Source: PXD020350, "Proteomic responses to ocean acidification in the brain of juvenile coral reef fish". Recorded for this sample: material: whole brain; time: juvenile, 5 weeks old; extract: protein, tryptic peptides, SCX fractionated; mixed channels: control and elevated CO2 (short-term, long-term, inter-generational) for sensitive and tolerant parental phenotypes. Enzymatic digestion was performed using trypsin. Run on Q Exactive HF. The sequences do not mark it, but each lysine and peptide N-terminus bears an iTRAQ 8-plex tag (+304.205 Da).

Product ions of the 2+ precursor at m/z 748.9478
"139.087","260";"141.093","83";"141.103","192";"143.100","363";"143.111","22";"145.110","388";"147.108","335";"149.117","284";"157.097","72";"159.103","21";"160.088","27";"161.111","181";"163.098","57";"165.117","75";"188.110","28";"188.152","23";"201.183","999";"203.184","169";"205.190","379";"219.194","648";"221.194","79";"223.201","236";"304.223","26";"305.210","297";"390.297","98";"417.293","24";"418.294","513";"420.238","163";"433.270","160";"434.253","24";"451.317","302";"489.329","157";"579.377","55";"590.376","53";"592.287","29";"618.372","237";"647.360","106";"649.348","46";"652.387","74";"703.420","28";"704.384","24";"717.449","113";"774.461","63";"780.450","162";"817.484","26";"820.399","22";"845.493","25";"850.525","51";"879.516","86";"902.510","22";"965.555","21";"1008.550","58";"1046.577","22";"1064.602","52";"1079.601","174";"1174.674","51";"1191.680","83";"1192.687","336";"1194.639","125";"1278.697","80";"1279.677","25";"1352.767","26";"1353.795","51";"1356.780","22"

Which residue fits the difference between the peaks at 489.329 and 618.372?
With a residue mass of 129.043, glutamate (E) matches the gap of 129.043.

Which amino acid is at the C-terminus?
Lysine (K)

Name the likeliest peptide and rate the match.
  IAEVGAGGSK (confidence 99%)

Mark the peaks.
451.317	y1
652.387	y4
780.450	y6
879.516	y7
1008.550	y8
1079.601	y9
418.294	b1
489.329	b2
618.372	b3
717.449	b4
774.461	b5
845.493	b6
902.510	b7
1046.577	b9
390.297	a1
590.376	a3
305.210	tag ion
Looks chimeric with: QVDGLTAGK, 2+, precursor 748.95. Ions: y3 579.377, b3 647.360, b4 704.384, y6 850.525, y7 965.555